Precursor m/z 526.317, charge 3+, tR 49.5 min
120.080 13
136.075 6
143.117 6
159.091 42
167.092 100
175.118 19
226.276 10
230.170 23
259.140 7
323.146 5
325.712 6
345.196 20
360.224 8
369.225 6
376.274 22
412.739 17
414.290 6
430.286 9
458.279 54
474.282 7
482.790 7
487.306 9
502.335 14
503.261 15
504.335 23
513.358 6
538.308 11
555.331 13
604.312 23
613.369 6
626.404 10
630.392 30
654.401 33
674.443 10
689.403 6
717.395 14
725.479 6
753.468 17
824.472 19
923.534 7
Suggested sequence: [TMT6plex]-DIPVVH[Carbamidomethyl]QLLTR (probable)
Mods: a TMT 6/10/11-plex tag on the N-terminus and carbamidomethylation on H6 | Formula: C68[13C]4H122N19[15N]O19 | Calculated monoisotopic mass: 1575.9300 Da | Bonds covered: 8 of 10 | Protein match: Glycylpeptide N-tetradecanoyltransferase 1 (NMT1, P30419) | Measured neutral mass: 1575.929 Da
What each peak is:
m/z 175.118: y1
m/z 230.170: cleaved tag
m/z 259.140: y2-NH3
m/z 323.146: internal H[Carbamidomethyl]Q
m/z 345.196: b1
m/z 412.739: y6 2+
m/z 430.286: a2
m/z 458.279: b2
m/z 474.282: b6 2+
m/z 502.335: y4
m/z 538.308: b7 2+
m/z 555.331: b3
m/z 613.369: y5-NH3
m/z 626.404: a4
m/z 630.392: y5
m/z 654.401: b4
m/z 725.479: a5
m/z 753.468: b5
m/z 824.472: y6
m/z 923.534: y7

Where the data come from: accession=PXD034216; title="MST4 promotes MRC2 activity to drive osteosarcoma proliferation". The sample under study is from Homo sapiens. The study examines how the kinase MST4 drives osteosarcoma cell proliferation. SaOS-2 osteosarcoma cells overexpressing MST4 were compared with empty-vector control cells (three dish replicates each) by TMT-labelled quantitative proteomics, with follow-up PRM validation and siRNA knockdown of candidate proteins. Sample conditions: strain: SaOS-2; material: osteosarcoma cells; tmt mix: MST4 overexpression and empty vector control, three replicates each. Proteolytic enzyme: trypsin. The instrument in this experiment was Orbitrap Fusion; ions were fragmented by HCD.